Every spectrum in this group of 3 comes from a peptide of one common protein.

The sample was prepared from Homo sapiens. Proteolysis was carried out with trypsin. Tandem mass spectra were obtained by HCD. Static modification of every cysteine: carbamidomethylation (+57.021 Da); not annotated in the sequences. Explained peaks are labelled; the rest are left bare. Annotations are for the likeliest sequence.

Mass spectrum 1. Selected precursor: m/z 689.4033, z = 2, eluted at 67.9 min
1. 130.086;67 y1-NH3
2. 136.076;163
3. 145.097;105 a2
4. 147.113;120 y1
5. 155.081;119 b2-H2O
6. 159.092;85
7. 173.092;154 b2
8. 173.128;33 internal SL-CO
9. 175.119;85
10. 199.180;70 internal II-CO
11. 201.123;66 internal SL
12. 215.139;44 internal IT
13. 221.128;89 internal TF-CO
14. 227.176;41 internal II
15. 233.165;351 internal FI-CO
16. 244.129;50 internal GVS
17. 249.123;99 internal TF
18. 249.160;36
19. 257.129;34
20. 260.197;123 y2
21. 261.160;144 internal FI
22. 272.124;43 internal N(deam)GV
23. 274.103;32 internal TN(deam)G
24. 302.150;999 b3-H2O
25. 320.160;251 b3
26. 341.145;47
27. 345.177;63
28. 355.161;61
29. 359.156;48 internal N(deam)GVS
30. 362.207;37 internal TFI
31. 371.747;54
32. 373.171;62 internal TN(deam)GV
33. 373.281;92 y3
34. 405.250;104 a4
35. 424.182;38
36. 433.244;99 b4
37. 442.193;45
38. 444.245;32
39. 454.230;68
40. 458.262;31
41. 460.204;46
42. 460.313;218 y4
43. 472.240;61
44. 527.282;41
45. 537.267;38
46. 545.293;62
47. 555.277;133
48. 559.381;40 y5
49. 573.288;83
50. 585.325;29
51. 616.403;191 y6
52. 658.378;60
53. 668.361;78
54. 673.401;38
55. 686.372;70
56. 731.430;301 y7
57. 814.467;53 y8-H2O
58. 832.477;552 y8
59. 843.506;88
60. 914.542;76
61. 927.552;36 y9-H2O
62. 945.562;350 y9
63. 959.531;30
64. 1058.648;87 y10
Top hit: ATFIITN(deam)GVSLLK (almost certain)

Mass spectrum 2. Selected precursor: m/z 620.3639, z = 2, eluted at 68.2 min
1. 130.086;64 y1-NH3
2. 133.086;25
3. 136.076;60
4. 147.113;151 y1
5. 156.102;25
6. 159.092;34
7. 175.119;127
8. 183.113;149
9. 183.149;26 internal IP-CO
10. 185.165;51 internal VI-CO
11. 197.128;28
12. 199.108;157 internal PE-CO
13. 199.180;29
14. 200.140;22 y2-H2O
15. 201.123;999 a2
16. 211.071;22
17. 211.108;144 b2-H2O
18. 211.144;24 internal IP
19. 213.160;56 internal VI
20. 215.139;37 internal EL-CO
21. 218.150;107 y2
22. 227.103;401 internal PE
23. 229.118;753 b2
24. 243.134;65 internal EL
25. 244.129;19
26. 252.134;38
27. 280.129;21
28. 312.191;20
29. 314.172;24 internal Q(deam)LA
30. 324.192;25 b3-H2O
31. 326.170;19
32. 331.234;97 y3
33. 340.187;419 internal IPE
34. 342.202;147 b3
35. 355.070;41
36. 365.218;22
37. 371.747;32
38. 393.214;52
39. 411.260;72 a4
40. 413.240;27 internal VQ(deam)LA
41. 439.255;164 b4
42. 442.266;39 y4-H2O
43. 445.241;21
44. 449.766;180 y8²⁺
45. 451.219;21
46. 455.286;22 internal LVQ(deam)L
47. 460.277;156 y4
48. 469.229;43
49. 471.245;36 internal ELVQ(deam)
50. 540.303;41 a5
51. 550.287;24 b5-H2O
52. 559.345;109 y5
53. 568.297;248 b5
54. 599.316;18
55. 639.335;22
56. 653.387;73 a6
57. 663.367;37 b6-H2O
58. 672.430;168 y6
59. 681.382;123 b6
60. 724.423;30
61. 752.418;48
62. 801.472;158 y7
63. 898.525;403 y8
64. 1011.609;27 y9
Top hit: EVIPELVQ(deam)LAK (almost certain)

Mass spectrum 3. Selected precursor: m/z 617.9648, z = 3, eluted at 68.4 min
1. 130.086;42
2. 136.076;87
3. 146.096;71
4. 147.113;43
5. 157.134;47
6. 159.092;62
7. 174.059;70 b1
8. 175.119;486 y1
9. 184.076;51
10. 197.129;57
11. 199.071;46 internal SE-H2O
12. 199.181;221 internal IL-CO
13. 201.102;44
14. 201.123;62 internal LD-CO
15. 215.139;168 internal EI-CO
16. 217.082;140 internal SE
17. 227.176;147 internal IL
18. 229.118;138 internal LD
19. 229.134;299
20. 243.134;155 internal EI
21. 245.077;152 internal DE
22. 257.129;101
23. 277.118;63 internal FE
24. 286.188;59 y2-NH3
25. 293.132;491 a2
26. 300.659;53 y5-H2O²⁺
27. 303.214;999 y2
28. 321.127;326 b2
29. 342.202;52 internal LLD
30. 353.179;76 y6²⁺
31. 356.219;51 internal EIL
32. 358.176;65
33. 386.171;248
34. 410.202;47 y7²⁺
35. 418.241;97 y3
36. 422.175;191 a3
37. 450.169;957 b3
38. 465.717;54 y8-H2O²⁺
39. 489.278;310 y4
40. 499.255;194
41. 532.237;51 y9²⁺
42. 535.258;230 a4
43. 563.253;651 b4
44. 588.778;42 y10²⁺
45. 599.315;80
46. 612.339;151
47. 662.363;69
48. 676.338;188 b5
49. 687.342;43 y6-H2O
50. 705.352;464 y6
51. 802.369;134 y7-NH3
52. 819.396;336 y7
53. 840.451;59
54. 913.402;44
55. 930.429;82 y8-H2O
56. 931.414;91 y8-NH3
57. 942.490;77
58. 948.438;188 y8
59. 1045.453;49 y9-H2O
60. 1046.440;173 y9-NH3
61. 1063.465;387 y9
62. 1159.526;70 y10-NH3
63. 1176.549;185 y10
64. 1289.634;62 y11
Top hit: (ac)-MFEILLDENSEADKR (almost certain)

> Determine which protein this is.
Protein unc-45 homolog B (UNC45B, Q8IWX7).

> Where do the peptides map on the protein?
MFEILLDENSEADKR (141-155), ATFIITNGVSLLK (455-467), EVIPELVQLAK (590-600).

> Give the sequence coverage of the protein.
39/931 residues (4%).